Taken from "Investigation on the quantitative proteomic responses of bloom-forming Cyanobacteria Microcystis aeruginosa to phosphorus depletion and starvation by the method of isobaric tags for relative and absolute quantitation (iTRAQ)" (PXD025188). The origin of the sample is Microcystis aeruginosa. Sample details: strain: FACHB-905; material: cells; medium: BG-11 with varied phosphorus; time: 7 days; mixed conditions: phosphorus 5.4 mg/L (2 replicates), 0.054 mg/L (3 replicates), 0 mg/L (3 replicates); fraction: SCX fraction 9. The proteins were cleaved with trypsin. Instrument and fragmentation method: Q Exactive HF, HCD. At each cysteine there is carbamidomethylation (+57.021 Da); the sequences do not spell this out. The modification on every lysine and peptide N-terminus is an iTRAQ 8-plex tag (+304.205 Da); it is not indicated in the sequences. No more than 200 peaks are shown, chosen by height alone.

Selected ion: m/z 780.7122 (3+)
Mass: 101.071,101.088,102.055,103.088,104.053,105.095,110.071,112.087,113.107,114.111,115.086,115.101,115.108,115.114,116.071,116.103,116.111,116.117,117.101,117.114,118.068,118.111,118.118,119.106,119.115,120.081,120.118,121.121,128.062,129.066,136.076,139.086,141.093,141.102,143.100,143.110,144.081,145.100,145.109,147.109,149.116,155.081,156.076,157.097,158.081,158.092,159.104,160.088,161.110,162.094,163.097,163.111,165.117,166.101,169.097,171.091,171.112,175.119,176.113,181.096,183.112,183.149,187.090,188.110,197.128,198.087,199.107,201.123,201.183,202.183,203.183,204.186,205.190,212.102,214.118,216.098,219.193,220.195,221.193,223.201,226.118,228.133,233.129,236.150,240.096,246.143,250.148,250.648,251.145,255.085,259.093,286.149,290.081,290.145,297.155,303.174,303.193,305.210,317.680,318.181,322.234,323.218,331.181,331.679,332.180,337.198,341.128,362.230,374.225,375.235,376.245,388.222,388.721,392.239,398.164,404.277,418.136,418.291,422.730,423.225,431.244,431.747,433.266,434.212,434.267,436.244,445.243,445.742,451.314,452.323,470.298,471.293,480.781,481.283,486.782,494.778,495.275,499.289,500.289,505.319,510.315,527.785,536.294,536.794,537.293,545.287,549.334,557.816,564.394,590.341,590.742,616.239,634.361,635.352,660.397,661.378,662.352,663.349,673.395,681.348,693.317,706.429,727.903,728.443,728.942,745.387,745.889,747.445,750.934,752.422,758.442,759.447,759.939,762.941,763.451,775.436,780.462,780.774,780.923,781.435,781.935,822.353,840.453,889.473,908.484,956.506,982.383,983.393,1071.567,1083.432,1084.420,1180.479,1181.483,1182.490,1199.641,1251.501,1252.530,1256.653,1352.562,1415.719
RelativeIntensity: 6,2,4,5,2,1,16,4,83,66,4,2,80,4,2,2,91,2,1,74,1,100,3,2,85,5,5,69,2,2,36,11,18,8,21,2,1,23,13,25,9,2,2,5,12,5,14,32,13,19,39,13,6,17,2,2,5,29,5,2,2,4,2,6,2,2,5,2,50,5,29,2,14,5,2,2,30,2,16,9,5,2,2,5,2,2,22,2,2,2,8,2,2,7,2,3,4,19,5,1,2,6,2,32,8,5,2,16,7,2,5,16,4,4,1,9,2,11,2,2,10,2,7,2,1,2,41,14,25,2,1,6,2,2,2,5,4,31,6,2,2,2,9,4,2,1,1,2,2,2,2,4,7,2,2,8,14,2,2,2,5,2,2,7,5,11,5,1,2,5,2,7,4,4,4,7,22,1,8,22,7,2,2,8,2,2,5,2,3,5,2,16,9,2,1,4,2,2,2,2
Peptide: GHYLNVTAPTCEQMMQR
Reliability: 99%
PTMs: only the fixed ones | Theoretical neutral mass: 2339.1127 Da | Intensity explained: 56% | Bonds covered: 15 of 16 | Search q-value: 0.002 | From protein: Ribulose bisphosphate carboxylase large chain (cbbL, B0JVL8) | Taxon: Microcystis aeruginosa | Observed mass: 2339.115 Da
Fragment matches:
m/z 118.111: reporter
m/z 116.111: reporter
m/z 119.115: reporter
m/z 113.107: reporter
m/z 115.108: reporter
m/z 117.114: reporter
m/z 121.121: reporter
m/z 114.111: reporter
m/z 445.243: b5++
m/z 136.076: imm Y
m/z 331.679: b3++
m/z 499.289: b2+
m/z 175.119: y1+
m/z 250.148: b2++
m/z 305.210: cleaved tag
m/z 362.230: b1+
m/z 388.222: b4++
m/z 1180.479: y9+
m/z 110.071: imm H
m/z 445.742: b5++ 13C
m/z 662.352: b3+
m/z 536.294: b7-H2O++
m/z 1181.483: y9+ 13C
m/z 889.473: b5+
m/z 332.180: b3++ 13C
m/z 634.361: a3+
m/z 775.436: b4+
m/z 101.071: imm Q
m/z 471.293: a2+
m/z 500.289: b2+ 13C
m/z 1083.432: y8+
m/z 120.118: reporter
m/z 158.092: y1-NH3+
m/z 982.383: y7+
m/z 693.317: y5+
m/z 494.778: b6++
m/z 495.275: b6++ 13C
m/z 102.055: imm E
m/z 536.794: b7-H2O++ 13C
m/z 388.721: b4++ 13C
m/z 112.087: imm R-NH3
m/z 115.114: reporter
m/z 1251.501: y10+
m/z 118.118: reporter
m/z 303.174: y2+
m/z 1071.567: b7-H2O+
m/z 116.103: reporter
m/z 1352.562: y11+
m/z 590.742: y9++
m/z 822.353: y6+
m/z 116.117: reporter
m/z 119.106: reporter
m/z 983.393: y7+ 13C
m/z 418.136: internal-CEQ
m/z 250.648: b2++ 13C
m/z 286.149: y2-NH3+
m/z 104.053: imm M
m/z 537.293: b7-H2O++ 13C2
m/z 663.349: b3+ 13C
m/z 1182.490: y9+ 13C2
m/z 434.212: y3+
m/z 436.244: b5-H2O++
m/z 117.101: reporter